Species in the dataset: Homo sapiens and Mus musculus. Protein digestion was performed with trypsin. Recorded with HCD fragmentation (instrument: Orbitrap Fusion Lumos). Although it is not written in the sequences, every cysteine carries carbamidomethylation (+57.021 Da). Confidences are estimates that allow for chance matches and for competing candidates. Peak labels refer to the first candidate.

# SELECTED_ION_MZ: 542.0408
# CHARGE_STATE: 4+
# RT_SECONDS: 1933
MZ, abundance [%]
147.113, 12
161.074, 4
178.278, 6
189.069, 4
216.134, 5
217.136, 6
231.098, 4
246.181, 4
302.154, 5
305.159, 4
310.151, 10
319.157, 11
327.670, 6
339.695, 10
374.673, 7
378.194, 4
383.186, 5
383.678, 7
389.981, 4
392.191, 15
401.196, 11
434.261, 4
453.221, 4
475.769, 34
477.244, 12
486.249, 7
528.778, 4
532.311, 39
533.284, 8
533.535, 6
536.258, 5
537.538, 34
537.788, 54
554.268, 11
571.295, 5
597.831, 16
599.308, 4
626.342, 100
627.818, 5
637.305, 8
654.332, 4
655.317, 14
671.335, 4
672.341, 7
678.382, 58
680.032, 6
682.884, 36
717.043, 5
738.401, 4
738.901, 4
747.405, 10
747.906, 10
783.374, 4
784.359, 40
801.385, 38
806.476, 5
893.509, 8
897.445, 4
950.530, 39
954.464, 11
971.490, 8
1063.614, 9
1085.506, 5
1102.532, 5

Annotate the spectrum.
147.113: y1, 246.181: y2, 434.261: y4, 678.382: y6, 339.695: y6²⁺, 806.476: y7, 893.509: y8, 950.530: y9, 475.769: y9²⁺, 1063.614: y10, 532.311: y10²⁺, 597.831: y11²⁺, 626.342: y12²⁺, 682.884: y13²⁺, 747.405: y14²⁺, 571.295: b5, 672.341: b6, 801.385: b7, 401.196: b7²⁺, 971.490: b9, 486.249: b9²⁺, 1102.532: b10, 738.401: y14-H2O²⁺, 453.221: b4-NH3, 554.268: b5-NH3, 654.332: b6-H2O, 655.317: b6-NH3, 327.670: b6-H2O²⁺, 783.374: b7-H2O, 784.359: b7-NH3, 392.191: b7-H2O²⁺, 897.445: b8-NH3, 954.464: b9-NH3, 477.244: b9-H2O²⁺, 1085.506: b10-NH3, 599.308: b11-H2O²⁺, 627.818: b12-H2O²⁺, 671.335: b13-H2O²⁺, 537.538: prec-H2O⁴⁺, 537.788: prec-NH3⁴⁺, 161.074: int. GM-CO, 189.069: int. GM, 216.134: int. SK, 231.098: int. TE, 302.154: int. IGM, 738.901: y14-H2O²⁺+i, 747.906: y14²⁺+i

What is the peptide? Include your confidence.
{"QQRGTTEIGMIGSKPFSTVK": "99%"}

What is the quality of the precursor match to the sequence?
Referenced to the computed m/z of 542.0400, the error is +1.4 ppm.

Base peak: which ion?
The peak at m/z 626.342 is y12²⁺: the last 12 residues (GMIGSKPFSTVK), charge 2+.